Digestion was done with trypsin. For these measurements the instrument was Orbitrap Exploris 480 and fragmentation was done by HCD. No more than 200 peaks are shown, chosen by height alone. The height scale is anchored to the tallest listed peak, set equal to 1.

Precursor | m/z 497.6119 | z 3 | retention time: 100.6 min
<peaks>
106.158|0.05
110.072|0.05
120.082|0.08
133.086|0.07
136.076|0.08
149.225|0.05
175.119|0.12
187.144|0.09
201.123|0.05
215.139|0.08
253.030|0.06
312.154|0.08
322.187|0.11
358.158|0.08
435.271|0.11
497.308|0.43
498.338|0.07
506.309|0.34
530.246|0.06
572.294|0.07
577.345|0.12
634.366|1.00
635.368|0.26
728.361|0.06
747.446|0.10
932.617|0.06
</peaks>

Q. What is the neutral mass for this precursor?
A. Taking the proton mass 1.00728 off the m/z and then multiplying by 3 gives 1489.814 Da.

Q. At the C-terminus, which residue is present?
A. R (arginine).

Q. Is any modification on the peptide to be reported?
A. No, none to report.

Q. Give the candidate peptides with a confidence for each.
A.
1. ITDLEATLGAALFR (confidence 99%)

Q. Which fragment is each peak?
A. 175.119 -> y1, 322.187 -> y2, 435.271 -> y3, 506.309 -> y4, 577.345 -> y5, 634.366 -> y6, 747.446 -> y7, 215.139 -> b2, 572.294 -> b5, 312.154 -> b3-H2O, 187.144 -> a2, 358.158 -> int DLE, 120.082 -> imm F, 635.368 -> y6 M+1

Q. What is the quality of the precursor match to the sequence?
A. theoretical_mz=497.6120; error=-0.1 ppm.

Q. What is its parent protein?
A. Transcriptional regulator, LysR family (Pden_0327, A1AYU7), residues 38 to 51.

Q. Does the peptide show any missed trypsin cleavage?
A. No missed cleavages.

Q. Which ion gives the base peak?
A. m/z 634.366 is due to y6, that is, the last 6 residues (GAALFR), charge 1+.